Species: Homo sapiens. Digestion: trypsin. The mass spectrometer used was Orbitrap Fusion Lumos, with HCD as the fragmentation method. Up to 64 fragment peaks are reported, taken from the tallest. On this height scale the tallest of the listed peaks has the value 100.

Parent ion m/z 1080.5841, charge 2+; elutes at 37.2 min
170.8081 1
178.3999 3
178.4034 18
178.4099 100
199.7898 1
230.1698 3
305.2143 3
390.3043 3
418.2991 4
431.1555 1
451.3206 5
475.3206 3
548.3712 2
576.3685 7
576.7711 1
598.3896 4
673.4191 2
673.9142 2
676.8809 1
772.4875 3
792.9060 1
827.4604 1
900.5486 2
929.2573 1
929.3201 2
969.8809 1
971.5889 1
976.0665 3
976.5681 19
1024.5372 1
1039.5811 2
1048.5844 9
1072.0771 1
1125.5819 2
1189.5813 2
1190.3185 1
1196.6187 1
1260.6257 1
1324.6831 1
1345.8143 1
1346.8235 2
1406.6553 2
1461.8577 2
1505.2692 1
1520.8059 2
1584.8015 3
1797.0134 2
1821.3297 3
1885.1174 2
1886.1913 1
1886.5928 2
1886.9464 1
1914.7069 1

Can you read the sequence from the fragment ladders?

Precursor (2+) at m/z 1080.5841: neutral mass 2159.154 Da.

y ladder, read from the C-terminal end, beginning with water plus a proton (19.018):
y1 451.3206: +432.3028 = K(+304.21)
y2 598.3896: +147.0690 = F
y4 827.4604: +229.0708 = possibly D + N (order not shown)
y 1189.5813: +362.1209 = a stretch that the mass alone does not identify
y 1260.6257: +71.0444 = A
y 1584.8015: +324.1758 = a stretch that the mass alone does not identify
How far from the last y ion to MH+? 575.36 = a stretch that the mass alone does not identify

b ions in order from the N-terminus, measured from a proton (1.007):
b1 418.2991: +417.2918 = L/I with the terminal +304.21
b2 475.3206: +57.0215 = G
b3 576.3685: +101.0479 = T
b4 673.4191: +97.0506 = P
b5 772.4875: +99.0684 = V
b6 900.5486: +128.0611 = Q
b7 971.5889: +71.0403 = A

These steps get as far as (+304.21)-LGTPVQA(362.1209 Da)(229.0708 Da)FK(+304.21), leaving the gaps open. Read L as L or I.

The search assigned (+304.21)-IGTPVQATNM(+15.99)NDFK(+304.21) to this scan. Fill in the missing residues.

362.1209 Da is TNM(+15.99), whose residues add up to 362.126.
229.0708 Da is ND, whose residues add up to 229.070.
Its calculated mass is 2159.154 Da, and the precursor gives 2159.154.

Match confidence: 99%
Assigned peaks:
* 451.3206 = y1
* 598.3896 = y2
* 827.4604 = y4
* 1189.5813 = y7
* 1260.6257 = y8
* 1584.8015 = y11
* 792.9060 = y11²⁺
* 418.2991 = b1
* 475.3206 = b2
* 576.3685 = b3
* 673.4191 = b4
* 772.4875 = b5
* 900.5486 = b6
* 971.5889 = b7
* 1024.5372 = y6-CH4SO
* 1125.5819 = y7-CH4SO
* 1196.6187 = y8-CH4SO
* 1324.6831 = y9-CH4SO
* 1520.8059 = y11-CH4SO
* 390.3043 = a1
* 548.3712 = a3
* 1048.5844 = parent-CH4SO²⁺
* 1072.0771 = parent-NH3²⁺
* 305.2143 = tag ion